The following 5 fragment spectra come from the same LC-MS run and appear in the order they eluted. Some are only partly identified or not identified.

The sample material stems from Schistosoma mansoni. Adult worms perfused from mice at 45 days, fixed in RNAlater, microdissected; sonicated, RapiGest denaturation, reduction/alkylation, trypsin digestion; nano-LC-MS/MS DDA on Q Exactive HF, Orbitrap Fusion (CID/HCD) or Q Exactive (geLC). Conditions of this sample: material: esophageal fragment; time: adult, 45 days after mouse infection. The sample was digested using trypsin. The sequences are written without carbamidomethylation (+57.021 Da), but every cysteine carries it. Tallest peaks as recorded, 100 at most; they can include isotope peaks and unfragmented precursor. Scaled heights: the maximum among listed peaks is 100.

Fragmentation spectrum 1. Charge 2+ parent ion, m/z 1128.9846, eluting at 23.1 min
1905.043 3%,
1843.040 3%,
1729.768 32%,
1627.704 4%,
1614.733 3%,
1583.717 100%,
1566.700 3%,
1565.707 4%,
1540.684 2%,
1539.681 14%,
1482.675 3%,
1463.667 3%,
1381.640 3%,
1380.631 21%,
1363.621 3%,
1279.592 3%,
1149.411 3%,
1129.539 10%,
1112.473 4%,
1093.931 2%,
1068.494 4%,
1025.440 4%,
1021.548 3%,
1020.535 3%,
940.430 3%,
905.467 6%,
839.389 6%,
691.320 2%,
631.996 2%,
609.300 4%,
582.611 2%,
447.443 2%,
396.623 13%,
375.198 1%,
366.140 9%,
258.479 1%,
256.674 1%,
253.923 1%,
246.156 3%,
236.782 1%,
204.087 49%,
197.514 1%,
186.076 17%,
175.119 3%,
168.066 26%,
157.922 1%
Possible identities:
- TPN[Glycan:HexNAc2Hex2Fuc1]QTTEAYEAR - 90%
Mass error: +0.3 ppm
Protein: Hemicentin-1 (A0A5K4FDL1)
Assigned peaks: 168.066 = HexNAc-2H2O, 175.119 = y1, 186.076 = HexNAc-H2O, 204.087 = HexNAc, 246.156 = y2, 366.140 = HexHexNAc, 375.198 = y3, 609.300 = y5, 839.389 = y7, 940.430 = y8, 1068.494 = y9, 1279.592 = y11, 1380.631 = Y0, 1381.640 = Y0 iso1, 1583.717 = Y1, 1729.768 = Y1+Fuc

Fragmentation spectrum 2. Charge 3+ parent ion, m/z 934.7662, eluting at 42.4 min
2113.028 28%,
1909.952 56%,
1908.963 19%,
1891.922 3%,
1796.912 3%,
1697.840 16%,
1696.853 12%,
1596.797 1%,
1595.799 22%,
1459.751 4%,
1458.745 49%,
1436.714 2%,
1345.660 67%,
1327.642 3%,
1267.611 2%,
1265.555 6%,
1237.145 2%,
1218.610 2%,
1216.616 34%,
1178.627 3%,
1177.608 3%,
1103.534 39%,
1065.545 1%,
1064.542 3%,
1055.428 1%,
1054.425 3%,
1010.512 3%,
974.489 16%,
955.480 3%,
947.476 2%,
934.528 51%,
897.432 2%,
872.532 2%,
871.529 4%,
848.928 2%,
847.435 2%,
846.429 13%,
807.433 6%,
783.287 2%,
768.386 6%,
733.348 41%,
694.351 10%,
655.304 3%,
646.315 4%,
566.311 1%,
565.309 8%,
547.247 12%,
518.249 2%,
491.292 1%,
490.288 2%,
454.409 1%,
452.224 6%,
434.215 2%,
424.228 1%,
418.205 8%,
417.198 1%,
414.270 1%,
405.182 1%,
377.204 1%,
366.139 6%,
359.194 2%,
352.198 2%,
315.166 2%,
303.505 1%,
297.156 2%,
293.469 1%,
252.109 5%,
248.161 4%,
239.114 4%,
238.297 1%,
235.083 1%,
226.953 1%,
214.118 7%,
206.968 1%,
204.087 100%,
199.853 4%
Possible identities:
- N[Glycan:HexNAc2Hex3]VTHLEIEQISVENER - 90%
Mass error: +1.9 ppm
Protein: Purple acid phosphatase (A0A3Q0KN95)
Assigned peaks: 204.087 = HexNAc, 214.118 = b2, 239.114 = internal TH, 297.156 = b3-H2O, 315.166 = b3, 352.198 = internal THL, 366.139 = HexHexNAc, 418.205 = y3, 424.228 = a4, 434.215 = b4-H2O, 452.224 = b4, 547.247 = y4, 565.309 = b5, 566.311 = b5 iso1, 646.315 = y5, 694.351 = b6, 733.348 = y6, 807.433 = b7, 846.429 = y7, 847.435 = y7 iso1, 848.928 = y14^2+, 955.480 = Y0^2+, 974.489 = y8, 1064.542 = b9, 1065.545 = b9 iso1, 1103.534 = y9, 1216.616 = y10, 1327.642 = y11-H2O, 1345.660 = y11, 1458.745 = y12, 1459.751 = y12 iso1, 1595.799 = y13, 1596.797 = y13 iso1, 1696.853 = y14, 1909.952 = Y0, 2113.028 = Y1

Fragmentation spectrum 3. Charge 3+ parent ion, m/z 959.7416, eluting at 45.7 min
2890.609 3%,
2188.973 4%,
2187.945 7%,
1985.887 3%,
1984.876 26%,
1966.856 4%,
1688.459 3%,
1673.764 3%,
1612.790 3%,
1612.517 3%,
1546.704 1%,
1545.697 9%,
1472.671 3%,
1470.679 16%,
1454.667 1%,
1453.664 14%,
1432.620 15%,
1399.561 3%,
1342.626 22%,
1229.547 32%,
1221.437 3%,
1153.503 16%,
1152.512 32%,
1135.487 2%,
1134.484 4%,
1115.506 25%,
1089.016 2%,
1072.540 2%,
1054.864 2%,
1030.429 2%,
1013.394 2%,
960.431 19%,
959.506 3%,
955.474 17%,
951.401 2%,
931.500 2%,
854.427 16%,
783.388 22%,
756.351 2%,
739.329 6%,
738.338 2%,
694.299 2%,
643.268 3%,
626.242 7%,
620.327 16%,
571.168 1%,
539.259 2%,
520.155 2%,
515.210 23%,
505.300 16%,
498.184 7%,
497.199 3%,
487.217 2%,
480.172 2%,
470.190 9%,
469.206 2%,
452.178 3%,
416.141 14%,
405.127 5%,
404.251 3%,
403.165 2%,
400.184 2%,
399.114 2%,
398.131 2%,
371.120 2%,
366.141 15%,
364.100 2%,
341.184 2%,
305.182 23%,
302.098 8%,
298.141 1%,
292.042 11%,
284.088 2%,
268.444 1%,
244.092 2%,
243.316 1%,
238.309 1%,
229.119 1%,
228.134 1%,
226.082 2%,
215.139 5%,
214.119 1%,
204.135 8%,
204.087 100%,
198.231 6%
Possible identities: unidentified

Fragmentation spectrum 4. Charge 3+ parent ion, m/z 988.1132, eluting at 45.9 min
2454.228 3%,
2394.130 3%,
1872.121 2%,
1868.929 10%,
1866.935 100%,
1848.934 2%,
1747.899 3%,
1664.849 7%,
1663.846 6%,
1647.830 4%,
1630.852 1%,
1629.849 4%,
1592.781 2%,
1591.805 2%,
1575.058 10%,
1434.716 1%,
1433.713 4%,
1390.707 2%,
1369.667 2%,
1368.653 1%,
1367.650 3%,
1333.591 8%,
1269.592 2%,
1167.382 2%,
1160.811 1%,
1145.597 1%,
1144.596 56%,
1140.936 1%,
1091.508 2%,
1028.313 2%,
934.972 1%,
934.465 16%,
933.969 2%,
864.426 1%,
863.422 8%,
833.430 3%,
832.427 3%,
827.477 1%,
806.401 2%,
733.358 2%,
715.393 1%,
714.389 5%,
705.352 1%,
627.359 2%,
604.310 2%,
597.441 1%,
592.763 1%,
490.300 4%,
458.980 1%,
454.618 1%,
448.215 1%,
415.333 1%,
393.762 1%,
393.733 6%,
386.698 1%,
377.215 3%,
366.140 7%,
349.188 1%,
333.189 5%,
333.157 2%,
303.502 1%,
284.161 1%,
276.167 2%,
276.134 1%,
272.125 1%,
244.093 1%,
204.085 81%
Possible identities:
- FQGLNYN[Glycan:HexNAc4Hex3]LSHITTR - 90%
Mass error: -2.0 ppm
Assigned peaks: 204.085 = HexNAc, 276.134 = b2, 276.167 = y2, 333.157 = b3, 349.188 = y6-NH3^2+, 366.140 = HexHexNAc, 377.215 = y3, 490.300 = y4, 627.359 = y5, 714.389 = y6, 715.393 = y6 iso1, 827.477 = y7, 832.427 = Y0^2+, 933.969 = Y1^2+, 1663.846 = Y0, 1664.849 = Y0 iso1, 1866.935 = Y1, 2394.130 = Y4

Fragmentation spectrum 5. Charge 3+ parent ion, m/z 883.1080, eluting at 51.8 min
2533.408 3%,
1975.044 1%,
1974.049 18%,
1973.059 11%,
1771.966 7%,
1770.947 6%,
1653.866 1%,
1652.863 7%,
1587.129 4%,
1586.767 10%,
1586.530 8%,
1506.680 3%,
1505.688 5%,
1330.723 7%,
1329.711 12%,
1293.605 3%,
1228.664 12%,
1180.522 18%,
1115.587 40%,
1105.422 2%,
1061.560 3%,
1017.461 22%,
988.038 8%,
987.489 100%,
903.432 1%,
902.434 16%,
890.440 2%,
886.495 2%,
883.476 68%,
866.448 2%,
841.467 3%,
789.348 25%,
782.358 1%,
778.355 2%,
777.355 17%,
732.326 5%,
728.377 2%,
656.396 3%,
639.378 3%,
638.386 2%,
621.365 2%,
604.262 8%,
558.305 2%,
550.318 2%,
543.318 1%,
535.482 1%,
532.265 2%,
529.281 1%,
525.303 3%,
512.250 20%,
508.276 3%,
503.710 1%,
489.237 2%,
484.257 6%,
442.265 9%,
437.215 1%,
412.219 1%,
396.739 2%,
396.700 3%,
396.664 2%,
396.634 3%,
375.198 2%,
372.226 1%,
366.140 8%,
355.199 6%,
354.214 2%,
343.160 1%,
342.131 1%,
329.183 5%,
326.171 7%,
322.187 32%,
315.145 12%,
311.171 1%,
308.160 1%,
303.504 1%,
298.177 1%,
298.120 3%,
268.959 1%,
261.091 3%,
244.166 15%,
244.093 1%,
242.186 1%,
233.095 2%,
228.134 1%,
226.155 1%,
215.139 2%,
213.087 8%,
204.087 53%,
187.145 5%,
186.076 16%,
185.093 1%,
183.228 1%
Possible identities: no confident match